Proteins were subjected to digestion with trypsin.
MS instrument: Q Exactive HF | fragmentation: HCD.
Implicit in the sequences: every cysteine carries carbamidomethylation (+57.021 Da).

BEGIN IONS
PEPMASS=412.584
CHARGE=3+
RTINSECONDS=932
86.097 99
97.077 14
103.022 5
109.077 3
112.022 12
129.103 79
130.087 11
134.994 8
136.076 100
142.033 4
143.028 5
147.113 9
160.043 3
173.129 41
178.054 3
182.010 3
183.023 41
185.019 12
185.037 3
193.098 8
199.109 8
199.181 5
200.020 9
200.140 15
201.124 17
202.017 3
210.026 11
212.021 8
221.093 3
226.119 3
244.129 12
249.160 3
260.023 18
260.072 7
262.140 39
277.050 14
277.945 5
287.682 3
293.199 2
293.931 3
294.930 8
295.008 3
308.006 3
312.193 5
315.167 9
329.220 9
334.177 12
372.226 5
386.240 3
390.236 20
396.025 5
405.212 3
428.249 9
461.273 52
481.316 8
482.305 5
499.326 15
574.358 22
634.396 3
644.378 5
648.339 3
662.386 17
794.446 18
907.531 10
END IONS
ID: KSILGYLAKDK - 99%
Molecular formula: C57H98N14O16; Share of listed intensity explained: 74%; Measured neutral mass: 1234.730 Da; Order taken from the database: K1-I3
Assigned peaks: imm(L/I) = 86.097 | y1-H2O+ = 129.103 | y1-NH3+ = 130.087 | imm(Y) = 136.076 | y1+ = 147.113 | int. SI-CO = 173.129 | int. GY-CO = 193.098 | b2-NH3+ = 199.109 | int. AK = 200.140 | int. SI = 201.124 | int. GY = 221.093 | y2-H2O+ = 244.129 | y2+ = 262.140 | y5++ = 287.682 | b3-NH3+ = 312.193 | int. AKD = 315.167 | b3+ = 329.220 | int. LGY = 334.177 | y3-H2O+ = 372.226 | y3+ = 390.236 | int. GYLA = 405.212 | int. LAKD = 428.249 | y4+ = 461.273 | b5-H2O+ = 481.316 | b5+ = 499.326 | y5+ = 574.358 | a6+ = 634.396 | b6-H2O+ = 644.378 | b6+ = 662.386 | y7+ = 794.446 | y8+ = 907.531